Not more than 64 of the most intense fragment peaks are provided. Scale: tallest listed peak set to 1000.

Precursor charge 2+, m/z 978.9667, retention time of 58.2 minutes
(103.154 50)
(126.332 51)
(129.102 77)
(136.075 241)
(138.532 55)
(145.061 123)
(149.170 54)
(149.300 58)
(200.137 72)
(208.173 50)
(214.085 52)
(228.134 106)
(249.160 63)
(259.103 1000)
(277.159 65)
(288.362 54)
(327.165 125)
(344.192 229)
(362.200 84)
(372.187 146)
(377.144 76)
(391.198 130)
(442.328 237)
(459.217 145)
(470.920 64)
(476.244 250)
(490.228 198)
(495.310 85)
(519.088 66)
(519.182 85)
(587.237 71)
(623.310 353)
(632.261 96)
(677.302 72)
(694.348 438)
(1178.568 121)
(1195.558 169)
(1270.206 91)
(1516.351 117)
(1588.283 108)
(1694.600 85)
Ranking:
1) SGNLYNLDGSEIAFNNTK 0.90
Modifications: none | Calculated mass: 1955.9225 Da | Precursor error: -1.9 ppm | Bonds covered: 8 of 17 | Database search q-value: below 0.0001 | Observed mass: 1955.919 Da | Order not fixed by the main ion series: S1-G2, Y5-L7, D8-I12, N16-K18
Identified fragments: 129.102 = y1-H2O, 136.075 = imm(Y), 145.061 = b2, 200.137 = internal-NL-CO, 228.134 = internal-NL, 259.103 = b3, 344.192 = y3-H2O, 362.200 = y3, 372.187 = b4, 391.198 = internal-NLY, 459.217 = y4-NH3, 476.244 = y4, 623.310 = y5, 632.261 = b6-NH3, 694.348 = y6, 1195.558 = y11

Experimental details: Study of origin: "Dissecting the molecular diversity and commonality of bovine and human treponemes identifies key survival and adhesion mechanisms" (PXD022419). Recorded for this sample: material: cell pellet. Digestion of the proteins employed trypsin. Spectra from Q Exactive.